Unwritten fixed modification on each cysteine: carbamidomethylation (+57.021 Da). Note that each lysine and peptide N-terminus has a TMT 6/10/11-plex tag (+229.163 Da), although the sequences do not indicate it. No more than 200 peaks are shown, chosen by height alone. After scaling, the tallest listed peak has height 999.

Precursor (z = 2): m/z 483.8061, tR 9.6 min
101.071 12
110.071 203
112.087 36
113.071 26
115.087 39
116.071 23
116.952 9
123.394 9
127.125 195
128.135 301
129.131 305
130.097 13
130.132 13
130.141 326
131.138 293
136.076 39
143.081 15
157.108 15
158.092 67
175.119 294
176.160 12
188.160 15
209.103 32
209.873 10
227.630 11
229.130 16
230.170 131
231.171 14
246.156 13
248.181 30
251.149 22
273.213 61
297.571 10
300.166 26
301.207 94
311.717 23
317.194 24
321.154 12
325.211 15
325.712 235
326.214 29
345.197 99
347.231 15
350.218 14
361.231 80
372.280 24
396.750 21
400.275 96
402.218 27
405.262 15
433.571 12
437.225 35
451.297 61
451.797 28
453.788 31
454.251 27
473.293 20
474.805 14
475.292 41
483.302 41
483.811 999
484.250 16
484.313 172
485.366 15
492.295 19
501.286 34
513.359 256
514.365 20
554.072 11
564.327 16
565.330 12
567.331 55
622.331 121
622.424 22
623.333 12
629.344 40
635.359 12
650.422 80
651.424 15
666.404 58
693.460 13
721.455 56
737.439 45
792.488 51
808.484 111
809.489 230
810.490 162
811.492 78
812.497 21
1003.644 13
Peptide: AVLHAAR, firm, 99%
Share of listed intensity explained: 58% | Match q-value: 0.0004 | Precursor neutral mass: 965.598 Da | Stretches of unproven order: none
Annotated peaks: 110.071 -> immonium H; 112.087 -> immonium R-NH3; 115.087 -> int AA-CO; 127.125 -> reporter; 128.135 -> reporter; 129.131 -> reporter; 130.132 -> reporter; 130.141 -> reporter; 131.138 -> reporter; 143.081 -> int AA; 157.108 -> y1-H2O; 158.092 -> y1-NH3; 175.119 -> y1; 209.103 -> int HA; 227.630 -> y4++; 229.130 -> y2-NH3; 230.170 -> whole tag; 231.171 -> whole tag isotope; 246.156 -> y2; 251.149 -> int LH; 273.213 -> a1; 300.166 -> y3-NH3; 301.207 -> b1; 317.194 -> y3; 325.712 -> b4++; 326.214 -> b4++ isotope; 350.218 -> int VLH; 361.231 -> b5++; 372.280 -> a2; 396.750 -> b6++; 400.275 -> b2; 437.225 -> y4-NH3; 454.251 -> y4; 474.805 -> precursor-H2O++; 475.292 -> precursor-NH3++; 513.359 -> b3; 514.365 -> b3 isotope; 567.331 -> y5; 622.424 -> a4; 650.422 -> b4; 651.424 -> b4 isotope; 666.404 -> y6; 693.460 -> a5; 721.455 -> b5; 792.488 -> b6

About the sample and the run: Sample source (organism): Gallus gallus. Experimental condition: strain: specific-pathogen-free chicken; material: bursa of Fabricius; fraction: 5. Cleaved with trypsin. Instrument: Q Exactive Plus, HCD.